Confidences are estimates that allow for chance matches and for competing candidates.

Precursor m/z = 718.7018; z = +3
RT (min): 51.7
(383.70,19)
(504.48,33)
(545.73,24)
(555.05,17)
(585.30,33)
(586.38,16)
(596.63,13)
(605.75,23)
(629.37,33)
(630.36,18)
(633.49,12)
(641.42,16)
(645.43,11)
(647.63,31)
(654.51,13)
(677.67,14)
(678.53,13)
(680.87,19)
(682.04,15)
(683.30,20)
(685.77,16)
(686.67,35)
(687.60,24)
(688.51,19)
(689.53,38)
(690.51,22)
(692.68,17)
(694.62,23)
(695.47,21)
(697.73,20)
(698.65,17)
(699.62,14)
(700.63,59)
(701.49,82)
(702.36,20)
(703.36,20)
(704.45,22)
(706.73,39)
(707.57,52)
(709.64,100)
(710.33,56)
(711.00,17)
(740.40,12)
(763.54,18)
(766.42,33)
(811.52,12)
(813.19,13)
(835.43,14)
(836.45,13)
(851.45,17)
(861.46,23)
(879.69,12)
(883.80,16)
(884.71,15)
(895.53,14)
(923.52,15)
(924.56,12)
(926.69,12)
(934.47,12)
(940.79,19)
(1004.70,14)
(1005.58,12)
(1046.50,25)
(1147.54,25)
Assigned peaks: y6 630.36, y8 861.46, y10 1046.50, y11 1147.54, y14(2+) 763.54, y15(2+) 813.19, y17(2+) 934.47, b5 629.37, b6 766.42, b8(2+) 504.48, b9(2+) 555.05, b11(2+) 647.63, b18(2+) 1004.70
Candidates, best first: {"MREIVHLQTGQC(pam)GNQIGAK": "70%", "another sequence or form": "30%"}
Neutral mass: 2153.084 Da

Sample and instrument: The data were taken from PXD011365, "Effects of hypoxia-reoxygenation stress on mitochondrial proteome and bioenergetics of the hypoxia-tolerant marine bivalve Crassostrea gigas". The sample was obtained from Magallana gigas. Experimental condition: material: gill mitochondria; extract: phosphoprotein-enriched mitochondrial proteins. Digestion: trypsin. Fragmentation = CID. Expect fragment mass errors of up to 0.5 m/z.